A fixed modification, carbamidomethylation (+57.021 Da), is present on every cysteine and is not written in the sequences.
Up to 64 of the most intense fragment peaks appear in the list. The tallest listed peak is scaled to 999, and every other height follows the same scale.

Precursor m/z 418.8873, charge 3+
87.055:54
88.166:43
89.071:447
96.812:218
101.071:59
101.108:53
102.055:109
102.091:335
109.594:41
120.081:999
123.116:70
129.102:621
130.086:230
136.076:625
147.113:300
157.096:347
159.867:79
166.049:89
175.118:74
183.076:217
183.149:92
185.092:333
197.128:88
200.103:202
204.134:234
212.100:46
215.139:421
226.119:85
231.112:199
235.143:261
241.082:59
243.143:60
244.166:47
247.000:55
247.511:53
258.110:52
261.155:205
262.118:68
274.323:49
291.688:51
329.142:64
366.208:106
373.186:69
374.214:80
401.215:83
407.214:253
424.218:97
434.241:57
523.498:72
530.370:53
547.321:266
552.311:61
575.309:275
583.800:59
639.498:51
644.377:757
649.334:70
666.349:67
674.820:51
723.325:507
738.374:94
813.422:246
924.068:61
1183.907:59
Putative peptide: AQEIFNKYNK (99%)
Theoretical neutral mass: 1253.6404 Da | Mass error: -0.3 ppm | Explained intensity: 41% | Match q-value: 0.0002 | Residues the ladder does not order: A1-Q2
Assigned peaks: {"imm(F)": 120.081, "imm(Y)": 136.076, "y1-H2O+": 129.102, "y1+": 147.113, "y6++": 407.214, "y6+": 813.422, "y1-NH3+": 130.086, "b2-NH3+": 183.076, "y2+": 261.155, "b2+": 200.103, "imm(E)": 102.055, "y3+": 424.218, "y5-NH3+": 649.334, "y5+": 666.349, "b3+": 329.142, "y4+": 552.311, "y2-H2O+": 243.143, "imm(Q)": 101.071, "y9-NH3++": 583.800, "imm(N)": 87.055, "imm(K)": 101.108}

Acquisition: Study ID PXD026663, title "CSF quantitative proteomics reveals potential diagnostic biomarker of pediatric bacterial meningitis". Sample from Homo sapiens. Label-free proteomics of cerebrospinal fluid from children with bacterial meningitis, viral meningitis and non-infected hospital controls. The aim is to find proteins that distinguish bacterial meningitis from the other groups as diagnostic biomarkers. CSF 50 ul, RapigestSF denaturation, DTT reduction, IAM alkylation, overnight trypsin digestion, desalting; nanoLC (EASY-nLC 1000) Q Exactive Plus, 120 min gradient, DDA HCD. The sample: material: cerebrospinal fluid. Enzyme used for proteolysis: trypsin. Fragment peaks have been charge-reduced to 1+ wherever their charge could be determined.